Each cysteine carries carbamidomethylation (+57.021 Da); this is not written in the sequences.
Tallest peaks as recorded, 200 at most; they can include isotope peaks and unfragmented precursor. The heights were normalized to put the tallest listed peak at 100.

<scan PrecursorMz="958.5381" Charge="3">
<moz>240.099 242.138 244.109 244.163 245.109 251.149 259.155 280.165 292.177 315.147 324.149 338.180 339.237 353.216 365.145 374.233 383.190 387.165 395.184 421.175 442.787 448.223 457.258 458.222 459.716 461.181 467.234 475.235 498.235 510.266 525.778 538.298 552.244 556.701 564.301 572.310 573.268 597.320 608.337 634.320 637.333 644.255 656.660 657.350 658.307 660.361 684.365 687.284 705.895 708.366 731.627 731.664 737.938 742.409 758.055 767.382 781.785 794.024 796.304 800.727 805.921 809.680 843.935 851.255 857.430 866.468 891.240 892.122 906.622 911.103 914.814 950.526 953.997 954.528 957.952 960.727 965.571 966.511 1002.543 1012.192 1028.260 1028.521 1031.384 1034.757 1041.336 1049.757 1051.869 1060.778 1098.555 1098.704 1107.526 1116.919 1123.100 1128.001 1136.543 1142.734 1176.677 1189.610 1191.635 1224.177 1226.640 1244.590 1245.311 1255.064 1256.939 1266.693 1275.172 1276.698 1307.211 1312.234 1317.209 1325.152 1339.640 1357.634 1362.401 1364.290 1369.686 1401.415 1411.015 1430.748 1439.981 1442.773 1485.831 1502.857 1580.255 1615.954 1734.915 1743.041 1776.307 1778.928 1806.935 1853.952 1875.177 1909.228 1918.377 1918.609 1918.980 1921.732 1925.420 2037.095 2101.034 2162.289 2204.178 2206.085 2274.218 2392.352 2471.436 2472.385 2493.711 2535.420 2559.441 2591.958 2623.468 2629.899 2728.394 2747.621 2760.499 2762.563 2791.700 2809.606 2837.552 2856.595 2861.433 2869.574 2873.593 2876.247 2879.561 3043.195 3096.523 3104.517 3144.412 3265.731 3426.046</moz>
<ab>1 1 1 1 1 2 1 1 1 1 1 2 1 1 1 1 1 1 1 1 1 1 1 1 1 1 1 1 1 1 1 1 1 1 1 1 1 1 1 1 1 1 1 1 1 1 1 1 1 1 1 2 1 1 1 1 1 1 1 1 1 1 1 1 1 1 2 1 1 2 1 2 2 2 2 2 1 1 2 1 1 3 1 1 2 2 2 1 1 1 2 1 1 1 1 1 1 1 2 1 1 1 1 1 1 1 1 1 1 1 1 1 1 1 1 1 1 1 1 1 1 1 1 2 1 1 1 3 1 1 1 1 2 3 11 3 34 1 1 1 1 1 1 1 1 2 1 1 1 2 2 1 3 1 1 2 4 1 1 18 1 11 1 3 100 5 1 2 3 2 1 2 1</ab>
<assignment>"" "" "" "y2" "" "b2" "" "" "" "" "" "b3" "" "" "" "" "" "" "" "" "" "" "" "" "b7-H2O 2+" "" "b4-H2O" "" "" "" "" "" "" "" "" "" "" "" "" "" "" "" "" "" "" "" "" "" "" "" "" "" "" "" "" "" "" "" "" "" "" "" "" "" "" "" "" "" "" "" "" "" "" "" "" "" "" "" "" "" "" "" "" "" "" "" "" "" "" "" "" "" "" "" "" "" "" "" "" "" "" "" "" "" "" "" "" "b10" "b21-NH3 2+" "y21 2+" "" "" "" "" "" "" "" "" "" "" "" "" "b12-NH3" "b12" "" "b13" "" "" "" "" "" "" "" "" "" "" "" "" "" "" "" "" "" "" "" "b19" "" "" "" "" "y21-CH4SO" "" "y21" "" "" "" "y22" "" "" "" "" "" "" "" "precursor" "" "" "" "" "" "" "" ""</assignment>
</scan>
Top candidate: LHSFQHWLVKLIIKQM(+15.99)M(+15.99)LIHTPK
Est. probability: 90%
Close rivals: none close
Elemental formula: C135H217N35O30S2
Monoisotopic mass: 2872.5972 Da
Error: -1.6 ppm
Share of listed intensity explained: 33%
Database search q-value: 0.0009
Neutral mass: 2872.592 Da

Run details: Derived from Mus musculus. Recorded for this sample: treatment: proximity-dependent biotinylation of Lima1 interactors; extract: anti-biotin antibody enrichment of biotinylated peptides. The digest was prepared with trypsin. The measurements were made on timsTOF Pro. Where isotope peaks gave a fragment's charge, it was converted to its singly charged m/z.